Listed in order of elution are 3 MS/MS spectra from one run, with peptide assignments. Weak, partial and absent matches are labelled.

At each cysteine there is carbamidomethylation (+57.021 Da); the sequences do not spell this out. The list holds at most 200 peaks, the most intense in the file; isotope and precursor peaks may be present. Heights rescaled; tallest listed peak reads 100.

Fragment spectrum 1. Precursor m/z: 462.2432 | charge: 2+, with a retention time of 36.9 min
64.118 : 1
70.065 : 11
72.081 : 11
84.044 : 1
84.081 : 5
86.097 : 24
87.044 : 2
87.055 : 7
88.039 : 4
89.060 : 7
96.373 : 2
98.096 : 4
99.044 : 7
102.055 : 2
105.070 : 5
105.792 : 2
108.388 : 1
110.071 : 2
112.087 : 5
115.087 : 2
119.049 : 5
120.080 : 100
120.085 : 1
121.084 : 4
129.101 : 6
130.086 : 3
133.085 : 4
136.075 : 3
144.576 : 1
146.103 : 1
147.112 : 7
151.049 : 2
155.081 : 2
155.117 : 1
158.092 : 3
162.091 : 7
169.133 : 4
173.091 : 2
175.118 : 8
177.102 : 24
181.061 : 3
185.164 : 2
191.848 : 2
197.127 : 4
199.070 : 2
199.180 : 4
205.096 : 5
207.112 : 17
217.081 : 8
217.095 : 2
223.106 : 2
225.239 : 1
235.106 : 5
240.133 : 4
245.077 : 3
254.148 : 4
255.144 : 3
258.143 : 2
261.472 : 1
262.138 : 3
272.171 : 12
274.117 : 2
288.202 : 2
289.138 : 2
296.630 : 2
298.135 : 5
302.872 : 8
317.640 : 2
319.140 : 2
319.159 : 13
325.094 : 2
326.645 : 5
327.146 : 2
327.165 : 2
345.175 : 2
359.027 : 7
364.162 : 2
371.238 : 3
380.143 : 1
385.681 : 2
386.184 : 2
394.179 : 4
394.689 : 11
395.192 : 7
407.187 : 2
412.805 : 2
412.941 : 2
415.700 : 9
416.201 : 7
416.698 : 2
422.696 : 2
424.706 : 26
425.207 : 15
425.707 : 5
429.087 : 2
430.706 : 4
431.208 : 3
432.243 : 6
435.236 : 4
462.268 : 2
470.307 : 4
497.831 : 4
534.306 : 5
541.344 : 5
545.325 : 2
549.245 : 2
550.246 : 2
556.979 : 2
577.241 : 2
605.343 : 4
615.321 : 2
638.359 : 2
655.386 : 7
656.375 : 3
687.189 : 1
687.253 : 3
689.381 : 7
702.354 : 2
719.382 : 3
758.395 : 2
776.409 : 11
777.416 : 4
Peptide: none found

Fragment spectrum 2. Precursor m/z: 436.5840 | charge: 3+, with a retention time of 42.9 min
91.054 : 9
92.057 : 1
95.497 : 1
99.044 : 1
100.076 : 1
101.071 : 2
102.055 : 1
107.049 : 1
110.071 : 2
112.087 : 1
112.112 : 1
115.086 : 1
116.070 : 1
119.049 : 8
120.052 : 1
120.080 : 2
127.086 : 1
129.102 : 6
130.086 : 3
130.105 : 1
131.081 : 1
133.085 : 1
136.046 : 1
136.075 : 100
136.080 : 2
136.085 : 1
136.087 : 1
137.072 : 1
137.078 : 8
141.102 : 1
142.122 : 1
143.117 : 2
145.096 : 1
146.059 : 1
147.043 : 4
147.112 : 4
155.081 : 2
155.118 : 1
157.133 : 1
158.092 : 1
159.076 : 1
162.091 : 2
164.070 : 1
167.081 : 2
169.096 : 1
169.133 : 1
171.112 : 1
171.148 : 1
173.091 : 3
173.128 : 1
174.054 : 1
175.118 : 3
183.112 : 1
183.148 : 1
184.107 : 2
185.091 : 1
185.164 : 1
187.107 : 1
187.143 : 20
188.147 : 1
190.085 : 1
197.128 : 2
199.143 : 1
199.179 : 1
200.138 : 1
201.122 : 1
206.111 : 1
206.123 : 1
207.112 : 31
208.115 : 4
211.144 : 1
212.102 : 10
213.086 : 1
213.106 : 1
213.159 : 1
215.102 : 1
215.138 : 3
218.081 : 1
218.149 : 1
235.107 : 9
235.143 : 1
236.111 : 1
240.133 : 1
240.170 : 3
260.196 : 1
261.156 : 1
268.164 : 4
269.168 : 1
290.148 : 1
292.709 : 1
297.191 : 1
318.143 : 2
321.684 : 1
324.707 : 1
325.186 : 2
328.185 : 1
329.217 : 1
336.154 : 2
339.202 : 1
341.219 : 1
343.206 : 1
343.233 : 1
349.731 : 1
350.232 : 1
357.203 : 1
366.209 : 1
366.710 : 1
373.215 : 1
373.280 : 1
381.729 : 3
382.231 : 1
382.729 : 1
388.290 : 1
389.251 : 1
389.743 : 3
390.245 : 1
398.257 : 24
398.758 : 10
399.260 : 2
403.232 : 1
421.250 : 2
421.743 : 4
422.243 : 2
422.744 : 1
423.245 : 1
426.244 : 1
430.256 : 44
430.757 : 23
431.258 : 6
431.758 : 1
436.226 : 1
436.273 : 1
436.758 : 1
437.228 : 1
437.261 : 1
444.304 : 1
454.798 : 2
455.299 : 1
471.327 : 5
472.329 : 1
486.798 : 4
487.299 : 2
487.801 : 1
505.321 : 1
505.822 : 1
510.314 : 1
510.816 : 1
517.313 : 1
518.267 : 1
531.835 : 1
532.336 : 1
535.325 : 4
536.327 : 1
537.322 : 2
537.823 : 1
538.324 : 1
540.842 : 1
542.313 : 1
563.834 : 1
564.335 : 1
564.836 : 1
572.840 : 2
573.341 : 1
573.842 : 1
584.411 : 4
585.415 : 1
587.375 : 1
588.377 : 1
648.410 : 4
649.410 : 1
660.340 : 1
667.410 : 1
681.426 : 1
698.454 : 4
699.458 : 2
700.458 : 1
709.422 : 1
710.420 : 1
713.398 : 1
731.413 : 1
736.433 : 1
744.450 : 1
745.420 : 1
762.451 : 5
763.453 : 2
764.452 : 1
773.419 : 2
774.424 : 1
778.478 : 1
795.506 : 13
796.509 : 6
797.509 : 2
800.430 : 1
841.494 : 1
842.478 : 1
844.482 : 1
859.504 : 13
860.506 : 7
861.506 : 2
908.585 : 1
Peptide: YATLPNIM(ox)K(me3)AK
Estimated probability: 90%
Molecular formula: C60H102N14O16S
Annotated peaks:
136.075 → immonium Y
430.256 → y7^2
207.112 → a2
398.257 → y7-CH4SO^2
430.757 → y7^2+i
187.143 → internal TL-CO
795.506 → y7-CH4SO
859.504 → y7
398.758 → y7-CH4SO^2+i
212.102 → internal PN
235.107 → b2
860.506 → y7+i
796.509 → y7-CH4SO+i
431.258 → y7^2+2i
129.102 → y1-H2O
471.327 → y4-CH4SO
762.451 → y6
486.798 → y8^2
584.411 → y5-CH4SO
268.164 → y4^2
535.325 → y4
698.454 → y6-CH4SO
648.410 → y5
147.112 → y1
421.743 → y7-NH3^2
208.115 → a2+i
215.138 → internal TL
381.729 → y6^2
173.091 → internal AT
130.086 → y1-NH3
318.143 → b3-H2O
487.299 → y8^2+i
325.186 → internal LPN
336.154 → b3
197.128 → internal TL-H2O
537.322 → y9^2
861.506 → y7+2i
454.798 → y8-CH4SO^2
572.840 → y10^2
763.453 → y6+i
399.260 → y7-CH4SO^2+2i
773.419 → b7
422.243 → y7-NH3^2+i
699.458 → y6-CH4SO+i
155.081 → internal AT-H2O
184.107 → internal PN-CO
797.509 → y7-CH4SO+2i
349.731 → y6-CH4SO^2
188.147 → internal TL-CO+i
145.096 → internal AT-CO
649.410 → y5+i
563.834 → y10-H2O^2
388.290 → y3
183.148 → internal LP-CO
536.327 → y4+i
472.329 → y4-CH4SO+i
537.823 → y9^2+i
564.335 → y10-H2O^2+i
540.842 → y10-CH4SO^2
573.341 → y10^2+i
487.801 → y8^2+2i
324.707 → y5^2
200.138 → y2-H2O
201.122 → y2-NH3
585.415 → y5-CH4SO+i
455.299 → y8-CH4SO^2+i
745.420 → y6-NH3
382.231 → y10^3
213.106 → internal PN+i
236.111 → b2+i
505.321 → y9-CH4SO^2
842.478 → y7-NH3
218.149 → y2
774.424 → b7+i
211.144 → internal LP
431.758 → y7^2+3i
350.232 → y6-CH4SO^2+i
422.744 → y7-NH3^2+2i
373.215 → y6-NH3^2
538.324 → y9^2+2i
764.452 → y6+2i
573.842 → y10^2+2i
713.398 → internal PNIM(ox)K(me3)A
517.313 → y4-H2O
564.836 → y10-H2O^2+2i
423.245 → y7-NH3^2+3i
908.585 → y8-CH4SO
292.709 → y5-CH4SO^2
505.822 → y9-CH4SO^2+i
130.105 → y1-H2O+i
700.458 → y6-CH4SO+2i

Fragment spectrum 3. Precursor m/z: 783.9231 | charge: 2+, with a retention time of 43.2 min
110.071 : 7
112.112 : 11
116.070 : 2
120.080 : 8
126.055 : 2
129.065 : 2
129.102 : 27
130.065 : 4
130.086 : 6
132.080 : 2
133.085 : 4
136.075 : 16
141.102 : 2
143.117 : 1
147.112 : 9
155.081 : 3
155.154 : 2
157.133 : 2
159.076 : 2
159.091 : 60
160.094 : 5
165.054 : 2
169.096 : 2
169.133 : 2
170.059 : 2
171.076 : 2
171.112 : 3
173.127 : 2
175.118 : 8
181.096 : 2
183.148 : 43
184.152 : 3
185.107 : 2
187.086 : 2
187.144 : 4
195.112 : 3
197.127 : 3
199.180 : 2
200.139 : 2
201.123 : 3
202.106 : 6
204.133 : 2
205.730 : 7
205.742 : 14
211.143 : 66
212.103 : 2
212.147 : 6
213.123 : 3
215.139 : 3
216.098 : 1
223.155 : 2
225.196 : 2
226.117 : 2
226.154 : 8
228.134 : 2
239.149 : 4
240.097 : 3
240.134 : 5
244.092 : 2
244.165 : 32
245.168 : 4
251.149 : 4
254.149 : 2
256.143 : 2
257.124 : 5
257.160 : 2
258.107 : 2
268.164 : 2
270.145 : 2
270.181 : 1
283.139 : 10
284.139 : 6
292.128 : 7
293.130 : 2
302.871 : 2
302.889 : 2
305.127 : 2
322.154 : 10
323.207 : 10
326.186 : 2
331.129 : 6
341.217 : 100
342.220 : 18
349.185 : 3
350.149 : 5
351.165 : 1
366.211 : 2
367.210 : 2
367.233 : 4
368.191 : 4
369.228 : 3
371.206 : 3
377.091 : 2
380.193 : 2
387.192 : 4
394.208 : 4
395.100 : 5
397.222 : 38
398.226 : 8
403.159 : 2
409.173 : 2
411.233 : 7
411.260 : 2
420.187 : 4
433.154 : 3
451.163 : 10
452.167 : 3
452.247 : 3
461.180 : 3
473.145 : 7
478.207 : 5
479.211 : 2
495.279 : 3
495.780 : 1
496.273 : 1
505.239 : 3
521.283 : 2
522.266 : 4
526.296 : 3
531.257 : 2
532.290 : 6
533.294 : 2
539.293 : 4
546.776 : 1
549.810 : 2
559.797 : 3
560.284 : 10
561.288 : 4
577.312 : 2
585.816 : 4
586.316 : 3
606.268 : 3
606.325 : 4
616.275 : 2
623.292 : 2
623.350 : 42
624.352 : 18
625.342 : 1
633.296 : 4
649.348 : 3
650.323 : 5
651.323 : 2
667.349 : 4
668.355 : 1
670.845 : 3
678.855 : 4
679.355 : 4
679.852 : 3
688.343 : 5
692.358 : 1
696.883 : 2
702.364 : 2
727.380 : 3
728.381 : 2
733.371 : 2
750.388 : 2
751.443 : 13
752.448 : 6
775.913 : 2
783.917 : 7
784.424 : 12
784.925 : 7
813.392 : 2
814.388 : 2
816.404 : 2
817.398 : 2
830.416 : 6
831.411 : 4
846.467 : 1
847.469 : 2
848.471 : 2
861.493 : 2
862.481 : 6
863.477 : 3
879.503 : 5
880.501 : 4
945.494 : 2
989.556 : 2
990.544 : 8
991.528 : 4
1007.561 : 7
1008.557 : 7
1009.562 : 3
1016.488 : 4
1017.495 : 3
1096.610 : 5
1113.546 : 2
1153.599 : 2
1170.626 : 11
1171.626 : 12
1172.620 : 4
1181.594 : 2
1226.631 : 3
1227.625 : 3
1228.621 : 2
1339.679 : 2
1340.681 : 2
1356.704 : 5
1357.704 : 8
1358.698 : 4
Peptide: not identified

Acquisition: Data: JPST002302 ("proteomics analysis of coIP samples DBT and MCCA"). The sample originates from Mus musculus. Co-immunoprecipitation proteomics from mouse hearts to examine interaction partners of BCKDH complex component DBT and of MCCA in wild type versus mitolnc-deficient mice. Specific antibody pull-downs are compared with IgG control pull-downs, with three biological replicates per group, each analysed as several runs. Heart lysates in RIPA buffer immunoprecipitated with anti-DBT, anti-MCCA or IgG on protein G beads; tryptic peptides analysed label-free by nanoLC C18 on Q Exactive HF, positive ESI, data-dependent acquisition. Sample conditions: treatment: anti-DBT antibody pull-down. Protease used: trypsin. MS2 fragmentation method: HCD.